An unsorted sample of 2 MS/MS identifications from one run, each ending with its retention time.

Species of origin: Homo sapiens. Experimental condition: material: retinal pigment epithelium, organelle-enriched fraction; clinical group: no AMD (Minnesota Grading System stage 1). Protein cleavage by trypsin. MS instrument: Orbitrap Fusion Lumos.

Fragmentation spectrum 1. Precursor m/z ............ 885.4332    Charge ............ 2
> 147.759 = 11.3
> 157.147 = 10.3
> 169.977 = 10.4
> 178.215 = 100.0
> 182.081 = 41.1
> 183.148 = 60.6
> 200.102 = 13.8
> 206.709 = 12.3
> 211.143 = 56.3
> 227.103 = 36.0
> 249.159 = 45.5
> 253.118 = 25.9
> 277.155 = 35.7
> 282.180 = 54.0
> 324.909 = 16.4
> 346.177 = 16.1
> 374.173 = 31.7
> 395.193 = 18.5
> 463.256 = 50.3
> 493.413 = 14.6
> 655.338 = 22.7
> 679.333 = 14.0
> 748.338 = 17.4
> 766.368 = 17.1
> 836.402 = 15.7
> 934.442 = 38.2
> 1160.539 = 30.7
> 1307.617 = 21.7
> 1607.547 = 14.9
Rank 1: YILSDSSPAPEFPLAY
Reliability: 0.99
Other candidates: none
Marked peaks: 182.081 = y1, 253.118 = y2, 463.256 = y4, 277.155 = b2, 679.333 = b6, 766.368 = b7, 934.442 = b9, 1160.539 = b11, 1307.617 = b12, 748.338 = b7-H2O, 249.159 = a2, 282.180 = internal PLA, 374.173 = internal PEF, 395.193 = internal PAPE
tR = 140.5 min

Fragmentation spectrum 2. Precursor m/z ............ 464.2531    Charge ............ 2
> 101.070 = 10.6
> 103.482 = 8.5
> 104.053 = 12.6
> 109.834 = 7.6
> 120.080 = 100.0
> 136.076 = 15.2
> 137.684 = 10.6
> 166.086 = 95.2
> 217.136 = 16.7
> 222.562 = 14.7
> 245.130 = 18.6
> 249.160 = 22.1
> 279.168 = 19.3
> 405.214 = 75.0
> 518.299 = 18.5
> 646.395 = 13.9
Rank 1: VYAALMIF
Reliability: 0.98
Other candidates: none
Marked peaks: 166.086 = y1, 279.168 = y2, 405.214 = b4, 518.299 = b5, 245.130 = b2-H2O, 104.053 = immonium M, 120.080 = immonium F, 136.076 = immonium Y
tR = 143.7 min